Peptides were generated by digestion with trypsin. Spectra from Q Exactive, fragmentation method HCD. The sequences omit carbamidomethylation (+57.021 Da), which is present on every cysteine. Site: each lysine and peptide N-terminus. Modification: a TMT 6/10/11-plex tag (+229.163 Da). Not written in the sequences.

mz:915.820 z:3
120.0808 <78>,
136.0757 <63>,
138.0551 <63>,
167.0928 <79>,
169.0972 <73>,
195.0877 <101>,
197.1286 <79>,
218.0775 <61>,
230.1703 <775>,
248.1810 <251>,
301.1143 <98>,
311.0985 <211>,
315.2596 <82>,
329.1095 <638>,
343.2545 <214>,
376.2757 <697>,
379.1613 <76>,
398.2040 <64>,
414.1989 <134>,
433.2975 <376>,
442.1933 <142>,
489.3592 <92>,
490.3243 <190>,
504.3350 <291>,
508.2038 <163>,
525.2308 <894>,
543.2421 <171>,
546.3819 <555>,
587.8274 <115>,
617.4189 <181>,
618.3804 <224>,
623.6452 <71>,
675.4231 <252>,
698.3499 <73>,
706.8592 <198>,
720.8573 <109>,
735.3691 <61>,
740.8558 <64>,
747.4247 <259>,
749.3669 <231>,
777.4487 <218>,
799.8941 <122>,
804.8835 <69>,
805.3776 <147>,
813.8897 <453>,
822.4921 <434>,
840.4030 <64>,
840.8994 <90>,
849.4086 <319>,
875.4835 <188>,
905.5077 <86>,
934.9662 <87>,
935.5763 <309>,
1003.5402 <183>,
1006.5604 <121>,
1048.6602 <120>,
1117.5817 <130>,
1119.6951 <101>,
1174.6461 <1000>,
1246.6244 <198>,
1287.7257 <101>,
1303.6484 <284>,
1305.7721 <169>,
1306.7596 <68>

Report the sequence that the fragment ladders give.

A neutral mass of 2744.438 Da follows from the precursor at m/z 915.820 with charge 3+.

The y ions, taken from the C-terminus, build up from water plus a proton (19.018):
y1 376.2757: +357.2579 = K(+229.16)
y2 489.3592: +113.0835 = L/I
y3 546.3819: +57.0227 = G
y4 675.4231: +129.0412 = E
y5 822.4921: +147.0690 = F
y6 935.5763: +113.0842 = L/I
y7 1048.6602: +113.0839 = L/I
y8 1119.6951: +71.0349 = A
y(n) 1305.7721: +186.0770 = a gap (could be W, or A + D, or E + G, in either order)
Going from the last y ion to the whole peptide (MH+): 1439.67 = a stretch of undetermined residues

b series from the N-terminal end, starting value H+ (1.007):
b1 343.2545: +342.2472 = L/I with the terminal +229.16
b2 490.3243: +147.0698 = F
b3 618.3804: +128.0561 = Q
b4 747.4247: +129.0443 = E
b5 875.4835: +128.0588 = Q
b6 1003.5402: +128.0567 = Q
b7 1117.5817: +114.0415 = N
b8 1246.6244: +129.0427 = E
b9 1303.6484: +57.0240 = G

The complement of y 1305.7721 lies 137.03 from b 1303.6484: H

Partial sequence: LFQEQQNEGH(186.0770 Da)ALLFEGLK. L is written for L/I.

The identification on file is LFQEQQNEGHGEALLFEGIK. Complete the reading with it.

186.0770: GE, 186.064 by calculation
Its calculated mass is 2744.454 Da, and the precursor gives 2744.438.

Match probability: 90%
Peak assignments:
m/z 120.0808: imm F
m/z 167.0928: internal GH-CO
m/z 195.0877: internal GH
m/z 230.1703: whole tag
m/z 301.1143: internal NEG
m/z 315.2596: a1+
m/z 343.2545: b1+
m/z 376.2757: y1+
m/z 489.3592: y2+
m/z 490.3243: b2+
m/z 546.3819: y3+
m/z 618.3804: b3+
m/z 675.4231: y4+
m/z 720.8573: b10++
m/z 740.8558: b11-NH3++
m/z 747.4247: b4+
m/z 749.3669: b11++
m/z 804.8835: b12-H2O++
m/z 805.3776: b12-NH3++
m/z 813.8897: b12++
m/z 822.4921: y5+
m/z 840.4030: b13-H2O++
m/z 840.8994: b13-NH3++
m/z 849.4086: b13++
m/z 875.4835: b5+
m/z 935.5763: y6+
m/z 1003.5402: b6+
m/z 1048.6602: y7+
m/z 1117.5817: b7+
m/z 1119.6951: y8+
m/z 1246.6244: b8+
m/z 1303.6484: b9+
m/z 1305.7721: y10+